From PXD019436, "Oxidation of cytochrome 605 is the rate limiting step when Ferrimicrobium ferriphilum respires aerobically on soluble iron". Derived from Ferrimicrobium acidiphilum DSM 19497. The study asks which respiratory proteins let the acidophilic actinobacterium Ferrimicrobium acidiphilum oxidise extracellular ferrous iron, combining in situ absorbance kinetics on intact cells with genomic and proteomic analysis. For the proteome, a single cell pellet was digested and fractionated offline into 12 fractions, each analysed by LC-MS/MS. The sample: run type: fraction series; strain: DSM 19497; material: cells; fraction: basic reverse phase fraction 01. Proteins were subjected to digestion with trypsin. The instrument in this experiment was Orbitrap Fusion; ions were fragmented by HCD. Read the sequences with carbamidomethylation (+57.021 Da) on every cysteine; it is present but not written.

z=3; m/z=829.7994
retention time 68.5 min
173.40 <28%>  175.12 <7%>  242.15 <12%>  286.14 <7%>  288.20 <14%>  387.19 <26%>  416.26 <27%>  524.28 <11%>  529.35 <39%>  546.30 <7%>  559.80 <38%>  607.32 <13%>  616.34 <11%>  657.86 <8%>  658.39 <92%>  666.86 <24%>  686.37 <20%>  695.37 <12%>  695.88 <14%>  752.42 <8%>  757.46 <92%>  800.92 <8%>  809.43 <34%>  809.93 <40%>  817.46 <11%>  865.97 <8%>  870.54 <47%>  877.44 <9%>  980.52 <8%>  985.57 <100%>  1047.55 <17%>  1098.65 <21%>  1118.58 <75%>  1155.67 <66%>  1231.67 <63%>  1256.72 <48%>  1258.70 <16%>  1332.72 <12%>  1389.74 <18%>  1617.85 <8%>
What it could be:
1) LQVEHPITEAITGLDLVELQLR - confident
Mods: none | Error: +0.8 ppm | Matched intensity: 93% | Bonds covered: 16 of 21 | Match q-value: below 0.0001 | Species: Ferrimicrobium acidiphilum | Observed mass: 2486.376 Da
Annotation: 175.12 (y1) | 242.15 (b2) | 286.14 (internal-GLD) | 288.20 (y2) | 387.19 (internal-TGLD) | 416.26 (y3) | 524.28 (b9^2) | 529.35 (y4) | 559.80 (b10^2) | 607.32 (b5) | 616.34 (b11^2) | 657.86 (b12-H2O^2) | 658.39 (y5) | 666.86 (b12^2) | 686.37 (b6-H2O) | 695.37 (b13^2) | 695.88 (b13^2 M+1) | 757.46 (y6) | 800.92 (b15-NH3^2) | 809.43 (b15^2) | 809.93 (b15^2 M+1) | 817.46 (b7) | 865.97 (b16^2) | 870.54 (y7) | 985.57 (y8) | 1047.55 (b9) | 1098.65 (y9) | 1118.58 (b10) | 1155.67 (y10) | 1231.67 (b11) | 1256.72 (y11) | 1332.72 (b12) | 1389.74 (b13) | 1617.85 (b15)